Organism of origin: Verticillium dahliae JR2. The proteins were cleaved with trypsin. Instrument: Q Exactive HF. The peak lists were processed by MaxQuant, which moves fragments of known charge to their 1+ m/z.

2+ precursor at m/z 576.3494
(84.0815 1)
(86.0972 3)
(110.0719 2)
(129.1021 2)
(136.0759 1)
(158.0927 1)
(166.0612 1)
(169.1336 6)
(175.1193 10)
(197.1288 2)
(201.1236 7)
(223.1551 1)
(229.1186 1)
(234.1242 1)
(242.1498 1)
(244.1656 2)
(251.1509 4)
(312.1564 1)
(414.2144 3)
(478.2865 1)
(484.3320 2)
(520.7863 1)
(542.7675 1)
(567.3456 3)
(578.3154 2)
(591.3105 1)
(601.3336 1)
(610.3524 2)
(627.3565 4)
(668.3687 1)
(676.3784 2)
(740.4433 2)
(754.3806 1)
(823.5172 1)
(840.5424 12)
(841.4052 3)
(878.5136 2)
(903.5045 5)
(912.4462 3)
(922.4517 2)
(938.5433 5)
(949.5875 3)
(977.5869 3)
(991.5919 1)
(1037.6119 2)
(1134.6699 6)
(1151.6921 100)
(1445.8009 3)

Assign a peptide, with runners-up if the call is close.
PVDSLRPIVR, 0.99

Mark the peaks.
imm(L/I) = 86.10, y1-NH3 = 158.09, a2 = 169.13, y1 = 175.12, b2 = 197.13, b3 = 312.16, y8++ = 478.29, y4 = 484.33, prec-H2O++ = 567.35, b6 = 668.37, y7-NH3 = 823.52, y7 = 840.54, b8 = 878.51, y8-NH3 = 938.54, a9 = 949.59, b9 = 977.59, y9-NH3 = 1037.61, prec = 1151.69

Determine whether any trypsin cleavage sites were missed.
Missed sites: 0.

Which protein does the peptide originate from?
60S ribosomal protein L13 (BJF96_g9689, A0A2J8E699), residues 50 to 59.

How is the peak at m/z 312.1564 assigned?
At m/z 312.1564 the ion is b3, which denotes the first 3 residues (PVD), charge 1+.